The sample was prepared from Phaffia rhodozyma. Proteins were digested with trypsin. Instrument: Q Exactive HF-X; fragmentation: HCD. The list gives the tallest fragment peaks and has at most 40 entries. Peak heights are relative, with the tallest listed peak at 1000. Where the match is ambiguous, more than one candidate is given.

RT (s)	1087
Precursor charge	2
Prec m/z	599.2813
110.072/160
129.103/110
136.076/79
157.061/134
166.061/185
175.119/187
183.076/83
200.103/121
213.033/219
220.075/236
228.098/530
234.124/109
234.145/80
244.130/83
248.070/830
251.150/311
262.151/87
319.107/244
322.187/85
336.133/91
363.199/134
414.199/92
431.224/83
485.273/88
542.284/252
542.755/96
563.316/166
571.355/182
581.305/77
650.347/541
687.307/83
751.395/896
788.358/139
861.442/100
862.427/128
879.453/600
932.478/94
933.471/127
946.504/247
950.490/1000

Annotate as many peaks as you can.
m/z 175.119: y1
m/z 262.151: y2
m/z 363.199: y3
m/z 563.316: y5
m/z 650.347: y6
m/z 751.395: y7
m/z 879.453: y8
m/z 950.490: y9
m/z 248.070: b2
m/z 319.107: b3
m/z 861.442: y8-H2O
m/z 862.427: y8-NH3
m/z 431.224: y8-H2O(2+)
m/z 932.478: y9-H2O
m/z 933.471: y9-NH3
m/z 220.075: a2
m/z 200.103: internal AQ

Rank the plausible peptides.
SC[+57.0215]AQTSSLTSR (prob. 99%)

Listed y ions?
y1, y2, y3, y5, y6, y7, y8 and y9.

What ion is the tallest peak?
That peak, m/z 950.490, is y9: the last 9 residues (AQTSSLTSR), charge 1+.